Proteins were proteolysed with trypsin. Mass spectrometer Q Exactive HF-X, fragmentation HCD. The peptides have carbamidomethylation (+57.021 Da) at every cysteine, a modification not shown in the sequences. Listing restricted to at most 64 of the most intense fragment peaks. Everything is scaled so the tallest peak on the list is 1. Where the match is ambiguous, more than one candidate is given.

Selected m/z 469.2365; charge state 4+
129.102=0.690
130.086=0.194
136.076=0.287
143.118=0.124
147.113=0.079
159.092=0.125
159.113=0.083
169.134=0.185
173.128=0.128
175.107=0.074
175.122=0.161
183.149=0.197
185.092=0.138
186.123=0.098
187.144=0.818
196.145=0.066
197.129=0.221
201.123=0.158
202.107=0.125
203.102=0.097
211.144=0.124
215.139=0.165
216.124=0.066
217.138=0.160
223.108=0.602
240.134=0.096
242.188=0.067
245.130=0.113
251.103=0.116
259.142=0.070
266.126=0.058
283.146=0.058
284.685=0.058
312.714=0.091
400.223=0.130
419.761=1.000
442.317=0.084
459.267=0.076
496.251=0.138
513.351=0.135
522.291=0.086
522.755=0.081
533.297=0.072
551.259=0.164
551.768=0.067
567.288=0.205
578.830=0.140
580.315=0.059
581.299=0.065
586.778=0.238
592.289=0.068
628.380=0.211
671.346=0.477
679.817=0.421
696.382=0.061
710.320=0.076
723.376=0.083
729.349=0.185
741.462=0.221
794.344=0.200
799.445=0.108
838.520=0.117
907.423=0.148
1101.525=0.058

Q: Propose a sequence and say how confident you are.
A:
1. TLTTVWAGHLSDECKR - 0.99

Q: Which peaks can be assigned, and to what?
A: W immonium = 159.092; y1 = 175.122; a2 = 187.144; b2-H2O = 197.129; b2 = 215.139; internal-AGH = 266.126; y8²⁺ = 522.755; y9²⁺ = 551.259; y10²⁺ = 586.778; y4 = 592.289; y11²⁺ = 679.817; y12²⁺ = 729.349; y6 = 794.344; y7 = 907.423; y9 = 1101.525